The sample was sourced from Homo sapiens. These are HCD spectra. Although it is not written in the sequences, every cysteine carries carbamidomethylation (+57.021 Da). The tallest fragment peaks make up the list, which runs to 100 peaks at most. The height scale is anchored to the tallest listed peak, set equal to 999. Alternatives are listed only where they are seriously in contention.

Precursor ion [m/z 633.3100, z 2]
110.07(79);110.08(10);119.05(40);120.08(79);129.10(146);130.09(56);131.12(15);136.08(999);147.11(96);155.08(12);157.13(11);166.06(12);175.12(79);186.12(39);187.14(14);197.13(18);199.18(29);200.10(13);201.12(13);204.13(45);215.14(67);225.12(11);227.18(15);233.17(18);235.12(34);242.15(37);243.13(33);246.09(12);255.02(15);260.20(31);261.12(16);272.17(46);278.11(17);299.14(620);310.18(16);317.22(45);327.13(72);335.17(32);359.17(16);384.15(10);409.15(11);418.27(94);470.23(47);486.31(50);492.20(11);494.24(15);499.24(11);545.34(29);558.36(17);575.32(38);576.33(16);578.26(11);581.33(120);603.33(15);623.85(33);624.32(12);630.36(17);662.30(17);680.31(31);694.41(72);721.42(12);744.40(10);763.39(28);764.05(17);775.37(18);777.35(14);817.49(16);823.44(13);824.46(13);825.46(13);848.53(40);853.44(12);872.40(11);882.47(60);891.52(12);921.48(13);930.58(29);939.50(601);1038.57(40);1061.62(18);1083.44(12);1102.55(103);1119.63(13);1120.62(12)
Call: YYGGMIYTGLK
Match probability: 0.90
Modified residues: none
Bonds covered: 10 of 10
Taxon: Homo sapiens
Precursor neutral mass: 1264.605 Da
Labelled peaks: y1 +K at 147.11, y2 +L at 260.20, y3 +G at 317.22, y4 +T at 418.27, y5 +Y at 581.33, y6 +I at 694.41, y7 +M at 825.46, y8 +G at 882.47, y9 +G at 939.50, y10 +Y at 1102.55, b2 +YY at 327.13, y1-H2O at 129.10, y1-NH3 at 130.09, a2 at 299.14, int(GGM) at 246.09, int(YGG) at 278.11, int(GGMI) at 359.17, int(YGGM) at 409.15, imm(Y) at 136.08